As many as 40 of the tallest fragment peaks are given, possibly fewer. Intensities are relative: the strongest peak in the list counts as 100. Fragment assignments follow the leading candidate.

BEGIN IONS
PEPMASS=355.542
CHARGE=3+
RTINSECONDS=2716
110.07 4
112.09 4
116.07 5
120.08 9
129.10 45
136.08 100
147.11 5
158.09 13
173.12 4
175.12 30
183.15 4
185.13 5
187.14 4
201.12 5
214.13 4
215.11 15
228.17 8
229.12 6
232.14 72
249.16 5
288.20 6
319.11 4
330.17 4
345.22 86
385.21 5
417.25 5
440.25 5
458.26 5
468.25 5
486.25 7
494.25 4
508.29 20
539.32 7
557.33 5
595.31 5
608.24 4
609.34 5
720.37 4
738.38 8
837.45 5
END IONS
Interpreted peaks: y1 +R = 175.12, y2 +G = 232.14, y3 +I = 345.22, y3++ = 173.12, y4 +Y = 508.29, y5 +T = 609.34, y6 +E = 738.38, y7 +V = 837.45, b2 +VK = 228.17, b5 +VET = 557.33, b7++ +YI = 417.25, y1-NH3 = 158.09, y2-H2O = 214.13, y2-NH3 = 215.11, y6-H2O = 720.37, b5-H2O = 539.32, internal-VE-CO = 201.12, internal-VE = 229.12, internal-VET = 330.17, internal-KVET = 458.26, Imm-R-NH3 = 112.09, Imm-Y = 136.08
Interpretation: VKVETYIGR (prob. 99%)
Molecular formula: C48H81N13O14
Intensity explained: 76%
Observed mass: 1063.604 Da

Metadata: Digestion enzyme: trypsin. Mass spectrometer: Orbitrap Exploris 480. Fragmentation method: HCD.